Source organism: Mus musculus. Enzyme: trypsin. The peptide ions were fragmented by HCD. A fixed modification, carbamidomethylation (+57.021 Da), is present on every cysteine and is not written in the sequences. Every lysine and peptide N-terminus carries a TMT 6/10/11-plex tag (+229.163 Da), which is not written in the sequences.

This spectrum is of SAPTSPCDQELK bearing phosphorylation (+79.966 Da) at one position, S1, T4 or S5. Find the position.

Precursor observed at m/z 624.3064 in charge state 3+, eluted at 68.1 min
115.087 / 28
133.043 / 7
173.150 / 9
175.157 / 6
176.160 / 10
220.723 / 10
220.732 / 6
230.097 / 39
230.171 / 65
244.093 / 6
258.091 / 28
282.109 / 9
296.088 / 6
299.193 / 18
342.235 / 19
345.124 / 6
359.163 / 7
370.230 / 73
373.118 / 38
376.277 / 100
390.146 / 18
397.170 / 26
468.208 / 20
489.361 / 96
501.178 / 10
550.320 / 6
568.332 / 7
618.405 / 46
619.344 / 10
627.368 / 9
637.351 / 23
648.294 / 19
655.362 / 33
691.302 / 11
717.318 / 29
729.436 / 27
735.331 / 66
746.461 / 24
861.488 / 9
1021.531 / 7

With the modification at S1, the peptide reads S(+79.97)APTSPCDQELK. Judged by b1 at 397.170 and b2 at 468.208, the fit is to S1 and not to T4. S1, not S5, is consistent with b1 at 397.170 and b2 at 468.208.

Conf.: 99%
Annotated peaks: imm. C(cam) 133.043 | int PC-CO 230.097 | tag ion 230.171 | int DQ 244.093 | int PC 258.091 | int SPC 345.124 | b2-H3PO4 370.230 | int PCD 373.118 | y1 376.277 | b1 397.170 | b2 468.208 | y2 489.361 | int PCDQ 501.178 | b4-H3PO4 568.332 | y3 618.405 | b4-H2O 648.294 | b5-H3PO4 655.362 | y4-NH3 729.436 | b5-H2O 735.331 | y4 746.461 | y5 861.488 | y6 1021.531